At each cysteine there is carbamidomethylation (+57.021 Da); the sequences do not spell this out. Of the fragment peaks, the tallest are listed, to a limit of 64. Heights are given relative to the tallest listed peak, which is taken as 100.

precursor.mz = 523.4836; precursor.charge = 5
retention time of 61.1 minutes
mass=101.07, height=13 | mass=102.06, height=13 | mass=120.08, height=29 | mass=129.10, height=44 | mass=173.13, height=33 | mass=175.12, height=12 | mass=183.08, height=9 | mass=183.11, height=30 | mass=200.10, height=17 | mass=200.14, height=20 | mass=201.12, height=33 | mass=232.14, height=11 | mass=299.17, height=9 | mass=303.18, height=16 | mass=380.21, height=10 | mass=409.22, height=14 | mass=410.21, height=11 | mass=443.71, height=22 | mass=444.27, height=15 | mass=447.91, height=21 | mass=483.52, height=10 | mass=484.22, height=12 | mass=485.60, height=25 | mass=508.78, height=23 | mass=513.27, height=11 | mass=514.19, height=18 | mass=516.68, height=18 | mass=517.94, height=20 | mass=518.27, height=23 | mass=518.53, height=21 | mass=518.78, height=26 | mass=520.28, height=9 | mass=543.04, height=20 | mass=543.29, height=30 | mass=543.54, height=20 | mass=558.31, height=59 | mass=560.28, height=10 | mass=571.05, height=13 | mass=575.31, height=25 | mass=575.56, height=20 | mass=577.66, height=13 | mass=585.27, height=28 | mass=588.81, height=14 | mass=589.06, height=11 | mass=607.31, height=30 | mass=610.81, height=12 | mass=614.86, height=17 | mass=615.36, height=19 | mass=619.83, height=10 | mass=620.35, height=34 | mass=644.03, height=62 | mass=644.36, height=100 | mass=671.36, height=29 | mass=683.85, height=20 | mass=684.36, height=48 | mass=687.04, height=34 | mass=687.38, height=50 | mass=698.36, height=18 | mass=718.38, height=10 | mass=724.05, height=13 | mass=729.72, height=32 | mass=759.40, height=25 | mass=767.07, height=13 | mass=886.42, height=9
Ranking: {"QVAQQEAQRAQFLVEKAKQEQR": 0.98}
Modified residues: none; Intensity explained: 43%; Backbone bonds with an ion: 13 of 21; Stretches of unproven order: Q1-A3, R9-F12, E15-K16, A17-K18, Q19-E20
Matched peaks: y1 +R 175.12, y2 +Q 303.18, y4 +QE 560.28, y6 +AK 759.40, y6²⁺ 380.21, y8²⁺ +EK 508.78, y9²⁺ +V 558.31, y10²⁺ +L 614.86, y14³⁺ 577.66, y15³⁺ +Q 620.35, y16³⁺ +A 644.03, y17³⁺ +E 687.04, y18³⁺ +Q 729.72, b3 +QVA 299.17, b4-H2O 409.22, b11-H2O²⁺ 610.81, a1 101.07, a2 200.14, immonium E 102.06, immonium F 120.08, y10²⁺+i 615.36, y16³⁺+i 644.36, y17³⁺+i 687.38

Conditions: The sample was prepared from Homo sapiens. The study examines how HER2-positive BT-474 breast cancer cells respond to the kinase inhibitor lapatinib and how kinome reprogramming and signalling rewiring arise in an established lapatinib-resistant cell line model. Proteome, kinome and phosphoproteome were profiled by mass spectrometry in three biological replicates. Conditions of this sample: material: cultured breast cancer cells. Protease for the digest: trypsin. Ions fragmented via HCD.